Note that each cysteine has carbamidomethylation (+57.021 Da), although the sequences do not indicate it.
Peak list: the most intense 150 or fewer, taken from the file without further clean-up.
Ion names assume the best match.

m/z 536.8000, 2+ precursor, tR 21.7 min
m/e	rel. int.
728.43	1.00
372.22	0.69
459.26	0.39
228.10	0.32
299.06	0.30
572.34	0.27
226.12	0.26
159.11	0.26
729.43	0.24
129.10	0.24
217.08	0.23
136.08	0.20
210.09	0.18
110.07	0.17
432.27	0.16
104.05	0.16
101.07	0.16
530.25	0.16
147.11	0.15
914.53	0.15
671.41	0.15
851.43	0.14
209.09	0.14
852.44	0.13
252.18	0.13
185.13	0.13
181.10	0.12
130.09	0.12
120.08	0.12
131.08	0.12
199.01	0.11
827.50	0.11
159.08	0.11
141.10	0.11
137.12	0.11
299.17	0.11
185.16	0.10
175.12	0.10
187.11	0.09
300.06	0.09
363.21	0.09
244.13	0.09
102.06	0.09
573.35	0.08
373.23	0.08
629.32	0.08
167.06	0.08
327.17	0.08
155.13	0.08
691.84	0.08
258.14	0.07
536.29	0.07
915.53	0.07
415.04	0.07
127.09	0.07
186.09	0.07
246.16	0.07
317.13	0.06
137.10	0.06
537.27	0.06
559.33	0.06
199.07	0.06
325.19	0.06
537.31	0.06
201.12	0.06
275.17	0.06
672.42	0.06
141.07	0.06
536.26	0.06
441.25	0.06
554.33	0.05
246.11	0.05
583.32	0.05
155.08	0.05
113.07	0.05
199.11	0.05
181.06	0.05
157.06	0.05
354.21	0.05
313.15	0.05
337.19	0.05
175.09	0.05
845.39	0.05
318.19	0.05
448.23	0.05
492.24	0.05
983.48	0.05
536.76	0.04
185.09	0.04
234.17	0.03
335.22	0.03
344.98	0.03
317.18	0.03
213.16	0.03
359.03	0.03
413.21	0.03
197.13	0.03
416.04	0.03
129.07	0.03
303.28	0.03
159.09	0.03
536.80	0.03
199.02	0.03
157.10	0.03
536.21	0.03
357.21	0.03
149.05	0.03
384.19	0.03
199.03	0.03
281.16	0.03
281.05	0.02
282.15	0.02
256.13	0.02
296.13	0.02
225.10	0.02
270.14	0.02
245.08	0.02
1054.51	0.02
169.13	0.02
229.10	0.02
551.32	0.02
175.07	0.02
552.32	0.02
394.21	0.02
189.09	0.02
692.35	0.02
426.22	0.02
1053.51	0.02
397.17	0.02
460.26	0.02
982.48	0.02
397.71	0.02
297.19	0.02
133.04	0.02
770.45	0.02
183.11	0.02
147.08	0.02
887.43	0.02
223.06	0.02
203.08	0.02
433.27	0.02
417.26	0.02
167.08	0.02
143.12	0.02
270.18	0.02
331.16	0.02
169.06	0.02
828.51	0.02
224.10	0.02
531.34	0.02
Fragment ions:
y1 +K	147.11
y2 +Q	275.17
y3 +P	372.22
y4 +S	459.26
y5 +L	572.34
y6 +V	671.41
y7 +G	728.43
y8 +V	827.50
y9 +S	914.53
b2 +AS	159.08
b3 +S	246.11
y1-H2O	129.10
y1-NH3	130.09
y2-NH3	258.14
y3-H2O	354.21
y4-H2O	441.25
y5-H2O	554.33
b2-H2O	141.07
b3-H2O	228.10
b4-H2O	327.17
b5-H2O	384.19
a2	131.08
parent^2+	536.80
int(SVG-H2O)	226.12
int(SVG)	244.13
int(GVL)	270.18
int(SPQ)	313.15
int(SSVG)	331.16
int(GVLS)	357.21
imm Q	101.07
b3-H2O isotope	229.10
y3 isotope	373.23
y4 isotope	460.26
y5 isotope	573.35
y6 isotope	672.42
y7 isotope	729.43
y8 isotope	828.51
y9 isotope	915.53
Proposed peptide: ASSVGVLSPQK (0.90)
Mods: none
Molecular formula: C46H81N13O16
Calculated monoisotopic mass: 1071.5924 Da
Error: -6.5 ppm
Share of listed intensity explained: 45%
Organism: Homo sapiens
Measured neutral mass: 1071.585 Da
Order not shown by the fragments: A1-S2

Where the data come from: The sample originates from Homo sapiens. Sample conditions: strain: HEK293; material: cells; extract: total proteome; method: SILAC labelling; fraction: 04. The proteins underwent trypsin digestion. Ions fragmented via HCD.